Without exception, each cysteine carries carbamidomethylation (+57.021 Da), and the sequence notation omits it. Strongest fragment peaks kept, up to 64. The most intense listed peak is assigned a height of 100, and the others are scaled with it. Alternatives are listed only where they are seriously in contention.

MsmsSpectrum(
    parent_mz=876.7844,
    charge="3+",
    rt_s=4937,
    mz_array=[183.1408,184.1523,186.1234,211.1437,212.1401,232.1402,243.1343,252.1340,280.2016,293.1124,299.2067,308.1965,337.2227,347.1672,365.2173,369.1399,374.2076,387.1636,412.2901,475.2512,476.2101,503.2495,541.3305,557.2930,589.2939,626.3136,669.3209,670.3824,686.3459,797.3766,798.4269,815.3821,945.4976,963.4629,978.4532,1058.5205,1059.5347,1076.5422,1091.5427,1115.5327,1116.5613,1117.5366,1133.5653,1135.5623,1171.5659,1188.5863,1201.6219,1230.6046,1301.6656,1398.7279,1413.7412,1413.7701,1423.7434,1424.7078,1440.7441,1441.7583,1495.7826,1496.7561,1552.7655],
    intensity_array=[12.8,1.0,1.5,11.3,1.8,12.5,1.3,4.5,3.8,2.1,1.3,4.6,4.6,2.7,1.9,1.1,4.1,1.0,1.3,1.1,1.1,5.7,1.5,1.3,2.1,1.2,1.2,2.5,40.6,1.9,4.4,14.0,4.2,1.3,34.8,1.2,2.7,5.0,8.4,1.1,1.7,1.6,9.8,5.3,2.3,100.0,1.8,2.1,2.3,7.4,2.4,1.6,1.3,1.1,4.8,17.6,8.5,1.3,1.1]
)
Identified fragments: y2 +GR at 232.1402, y3 +D at 347.1672, y4 +E at 476.2101, y5 +L at 589.2939, y6 +P at 686.3459, y7 +E at 815.3821, y8 +Y at 978.4532, y9 +L at 1091.5427, y10 +P at 1188.5863, y11 +I at 1301.6656, y12 +P at 1398.7279, y13 +P at 1495.7826, b3 +LGK at 299.2067, b4 +I at 412.2901, b5 +E at 541.3305, b6 +E at 670.3824, b7 +Q at 798.4269, b8 +F at 945.4976, b9 +M at 1076.5422, b10 +G at 1133.5653, b11 +P at 1230.6046, b13 +PI at 1440.7441, y6-NH3 at 669.3209, y7-H2O at 797.3766, y10-NH3 at 1171.5659, b9-H2O at 1058.5205, b13-NH3 at 1423.7434, int. GK at 186.1234, int. PI at 211.1437, int. IE at 243.1343, int. GPP at 252.1340, int. YE at 293.1124, int. PPI at 308.1965, int. GPPI at 365.2173, int. PLY at 374.2076, int. PLYE at 503.2495
Potential peptides:
1. LGKIEEQFMGPPIPLYEPLEDGR	very high
Modifications: none; Elemental formula: C120H186N28O36S; Monoisotopic mass: 2627.3305 Da; Explained intensity: 82%; Taxon: Sordaria macrospora; Neutral mass: 2627.331 Da

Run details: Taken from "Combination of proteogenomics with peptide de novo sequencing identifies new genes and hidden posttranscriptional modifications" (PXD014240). The sample originates from Sordaria macrospora. Sample details: strain: R19027 (wild type); genotype: wild type; genome: PRJNA391581; material: mycelium; time: 7 days; medium: BMM liquid medium; method: trypsin digestion, pH 8. The protease used was trypsin.